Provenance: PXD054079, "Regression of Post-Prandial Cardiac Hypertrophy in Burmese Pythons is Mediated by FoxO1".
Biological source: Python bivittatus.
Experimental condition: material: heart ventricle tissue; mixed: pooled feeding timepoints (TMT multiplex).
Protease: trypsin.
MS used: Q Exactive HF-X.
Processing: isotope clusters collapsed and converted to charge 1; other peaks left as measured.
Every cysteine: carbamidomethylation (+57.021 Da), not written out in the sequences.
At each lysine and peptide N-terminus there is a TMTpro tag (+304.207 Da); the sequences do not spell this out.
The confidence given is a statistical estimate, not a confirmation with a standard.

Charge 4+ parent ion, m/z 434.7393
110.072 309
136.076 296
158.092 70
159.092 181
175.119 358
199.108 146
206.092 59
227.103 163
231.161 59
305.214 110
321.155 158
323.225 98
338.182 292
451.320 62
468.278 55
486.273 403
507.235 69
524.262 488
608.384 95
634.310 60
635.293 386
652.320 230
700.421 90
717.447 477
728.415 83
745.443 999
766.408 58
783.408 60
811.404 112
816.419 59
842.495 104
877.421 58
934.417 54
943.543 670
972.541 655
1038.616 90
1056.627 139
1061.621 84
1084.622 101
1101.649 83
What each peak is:
175.119 y1 +R
338.182 y2 +Y
524.262 y3 +W
652.320 y4 +Q
231.161 b1^2 +R
608.384 b2 +F
745.443 b3 +H
842.495 b4 +P
486.273 b5^2 +E
1084.622 b6 +I
158.092 y1-17
321.155 y2-17
507.235 y3-17
634.310 y4-18
635.293 y4-17
877.421 y6-17
728.415 b3-17
717.447 a3
1056.627 a6
199.108 internal-PE-28
227.103 internal-PE
110.072 H immonium
136.076 Y immonium
159.092 W immonium
305.214 intact tag
Sequence: RFHPEIQWYR
Conf.: very high, 99%
Modifications: only the fixed ones | Theoretical neutral mass: 1734.9279 Da | Mass error: +0.1 ppm | Matched intensity: 72% | Cleavages seen: 9 of 9 | Protein match: Myomesin-1-like (LOC103061972, A0A9F2QWU4) | Location: 422-431 | Taxon: Python bivittatus | Observed mass: 1734.928 Da | Residues the ladder does not order: none